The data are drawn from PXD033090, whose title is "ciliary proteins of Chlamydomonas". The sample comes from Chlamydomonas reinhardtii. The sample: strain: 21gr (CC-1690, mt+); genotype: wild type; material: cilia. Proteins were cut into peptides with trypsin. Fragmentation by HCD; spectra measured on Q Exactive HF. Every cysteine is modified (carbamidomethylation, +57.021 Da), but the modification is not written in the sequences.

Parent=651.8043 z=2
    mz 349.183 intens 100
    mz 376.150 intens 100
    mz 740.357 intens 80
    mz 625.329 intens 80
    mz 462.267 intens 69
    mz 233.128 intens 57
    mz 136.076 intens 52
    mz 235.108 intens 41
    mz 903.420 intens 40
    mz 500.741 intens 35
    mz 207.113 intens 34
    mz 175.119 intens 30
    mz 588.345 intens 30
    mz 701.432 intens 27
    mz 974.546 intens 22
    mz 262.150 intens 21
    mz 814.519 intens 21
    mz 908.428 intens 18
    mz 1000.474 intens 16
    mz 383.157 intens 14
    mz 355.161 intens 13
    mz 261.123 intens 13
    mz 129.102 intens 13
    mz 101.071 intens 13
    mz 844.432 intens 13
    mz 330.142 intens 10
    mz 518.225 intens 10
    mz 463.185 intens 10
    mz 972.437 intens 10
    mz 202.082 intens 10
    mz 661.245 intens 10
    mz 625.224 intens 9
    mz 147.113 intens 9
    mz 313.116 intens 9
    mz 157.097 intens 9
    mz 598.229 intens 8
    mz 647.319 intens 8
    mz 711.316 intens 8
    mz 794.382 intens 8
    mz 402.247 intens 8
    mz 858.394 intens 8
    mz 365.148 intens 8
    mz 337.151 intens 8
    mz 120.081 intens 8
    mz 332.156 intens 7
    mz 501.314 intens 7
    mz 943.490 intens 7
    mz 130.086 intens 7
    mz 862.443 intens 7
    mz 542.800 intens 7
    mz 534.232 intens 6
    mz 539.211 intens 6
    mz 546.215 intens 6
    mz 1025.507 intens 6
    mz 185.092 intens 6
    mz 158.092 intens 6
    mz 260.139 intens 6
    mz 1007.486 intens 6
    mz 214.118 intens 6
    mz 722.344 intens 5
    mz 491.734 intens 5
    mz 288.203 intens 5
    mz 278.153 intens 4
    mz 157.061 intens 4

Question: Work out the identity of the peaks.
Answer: {"y3": 349.183, "int PYD": 376.150, "y6": 740.357, "y5": 625.329, "y4": 462.267, "int PY-CO": 233.128, "immonium Y": 136.076, "y7": 903.420, "y8++": 500.741, "y1": 175.119, "y2": 262.150, "y8": 1000.474, "b4-NH3": 383.157, "int PY": 261.123, "a1": 101.071, "int SPYD": 463.185, "b6-NH3": 661.245, "int SP-CO": 157.097, "y3-NH3": 332.156, "int PYDY": 539.211, "b5-NH3": 546.215, "int SP": 185.092, "y1-NH3": 158.092, "y6-H2O": 722.344, "y8-H2O++": 491.734}

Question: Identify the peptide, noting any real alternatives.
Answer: QSSPYDYISSR, probability 99%